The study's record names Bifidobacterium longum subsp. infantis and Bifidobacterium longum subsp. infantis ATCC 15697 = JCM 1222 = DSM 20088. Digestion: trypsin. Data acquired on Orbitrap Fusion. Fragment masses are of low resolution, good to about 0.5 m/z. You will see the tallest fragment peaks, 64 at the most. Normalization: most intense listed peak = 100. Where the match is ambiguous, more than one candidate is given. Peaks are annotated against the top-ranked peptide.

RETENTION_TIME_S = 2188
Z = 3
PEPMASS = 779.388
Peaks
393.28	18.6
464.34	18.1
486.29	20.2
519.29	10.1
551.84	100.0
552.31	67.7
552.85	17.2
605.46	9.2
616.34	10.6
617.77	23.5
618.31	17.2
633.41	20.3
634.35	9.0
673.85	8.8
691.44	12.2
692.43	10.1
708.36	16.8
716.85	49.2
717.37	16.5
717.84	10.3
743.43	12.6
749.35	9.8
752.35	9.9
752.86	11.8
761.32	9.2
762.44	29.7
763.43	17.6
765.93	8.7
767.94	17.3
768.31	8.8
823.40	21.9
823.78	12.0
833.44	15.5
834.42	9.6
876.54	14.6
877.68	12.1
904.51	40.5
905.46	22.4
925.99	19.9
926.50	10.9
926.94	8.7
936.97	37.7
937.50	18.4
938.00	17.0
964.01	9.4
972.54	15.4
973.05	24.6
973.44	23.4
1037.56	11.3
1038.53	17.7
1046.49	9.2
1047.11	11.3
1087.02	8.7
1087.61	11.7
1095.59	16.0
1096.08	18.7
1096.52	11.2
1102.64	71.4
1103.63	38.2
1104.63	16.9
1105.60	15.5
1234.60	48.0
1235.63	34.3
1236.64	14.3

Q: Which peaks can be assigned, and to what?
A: y3 (393.28) | y4 (464.34) | y6 (691.44) | y8 (876.54) | y10 (1102.64) | y10(2+) (551.84) | y11(2+) (616.34) | y13(2+) (716.85) | y14(2+) (752.35) | y17(2+) (925.99) | b5 (486.29) | b6 (633.41) | b8 (833.44) | b9 (904.51) | b12 (1234.60) | b12(2+) (617.77) | b16(2+) (823.40) | b18(2+) (936.97) | b19(2+) (972.54) | b21(2+) (1095.59) | b11-18 (1087.61) | b7 or y7 (762.44) | b6 M+1 (634.35) | b8 M+1 (834.42) | b9 M+1 (905.46) | y10 M+1 (1103.63) | b12 M+1 (1235.63)

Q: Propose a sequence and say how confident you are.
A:
1) AFGPIFEAASNEPENANIAFVK (0.99)